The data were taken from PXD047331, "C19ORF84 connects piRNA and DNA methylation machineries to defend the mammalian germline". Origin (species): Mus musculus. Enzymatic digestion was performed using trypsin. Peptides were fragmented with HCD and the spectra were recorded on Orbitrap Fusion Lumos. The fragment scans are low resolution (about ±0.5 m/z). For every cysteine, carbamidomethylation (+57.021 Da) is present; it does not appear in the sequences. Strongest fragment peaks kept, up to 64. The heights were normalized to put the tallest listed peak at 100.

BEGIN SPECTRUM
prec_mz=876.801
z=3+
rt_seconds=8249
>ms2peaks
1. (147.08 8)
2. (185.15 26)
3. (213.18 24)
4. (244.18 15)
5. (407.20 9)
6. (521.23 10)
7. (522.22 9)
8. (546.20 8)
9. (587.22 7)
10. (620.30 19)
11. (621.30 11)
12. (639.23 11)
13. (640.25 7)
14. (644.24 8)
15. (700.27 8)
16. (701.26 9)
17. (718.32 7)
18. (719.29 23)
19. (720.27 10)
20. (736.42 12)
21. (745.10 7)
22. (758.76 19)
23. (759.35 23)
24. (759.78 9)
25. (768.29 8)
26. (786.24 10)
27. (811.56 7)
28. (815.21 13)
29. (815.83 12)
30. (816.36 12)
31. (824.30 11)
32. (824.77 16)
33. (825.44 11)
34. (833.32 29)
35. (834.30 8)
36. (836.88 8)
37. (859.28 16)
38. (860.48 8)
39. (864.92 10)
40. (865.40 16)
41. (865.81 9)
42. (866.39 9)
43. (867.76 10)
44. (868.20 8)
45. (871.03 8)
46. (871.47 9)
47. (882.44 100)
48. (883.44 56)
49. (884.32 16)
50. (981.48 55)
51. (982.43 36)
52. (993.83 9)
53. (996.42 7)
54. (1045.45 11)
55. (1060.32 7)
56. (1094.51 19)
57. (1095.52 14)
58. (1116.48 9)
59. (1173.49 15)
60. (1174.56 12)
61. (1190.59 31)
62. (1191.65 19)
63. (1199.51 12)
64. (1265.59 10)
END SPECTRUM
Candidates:
#1 LVEGILHAPDAGW[Trp->Kynurenin]GNLVYVVNYPK: good
Formula: C123H186N30O34
Matched intensity: 60%
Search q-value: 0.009
Taxon: Mus musculus
Observed mass: 2627.381 Da
Labelled peaks: 147.08 y1 | 185.15 a2 | 213.18 b2 | 244.18 y2 | 407.20 y3 | 521.23 y4 | 587.22 b12^2 | 620.30 y5 | 701.26 y6-H2O | 719.29 y6 | 720.27 y6 M+1 | 768.29 b15^2 | 824.77 b16^2 | 864.92 b17-H2O^2 | 871.03 p-H2O^3 | 882.44 y7 | 883.44 y7 M+1 | 981.48 y8 | 982.43 y8 M+1 | 1045.45 b10 | 1094.51 y9 | 1095.52 y9 M+1 | 1116.48 b11 | 1173.49 b12 | 1174.56 b12 M+1 | 1190.59 y10-H2O | 1191.65 y10-H2O M+1 | 1265.59 y11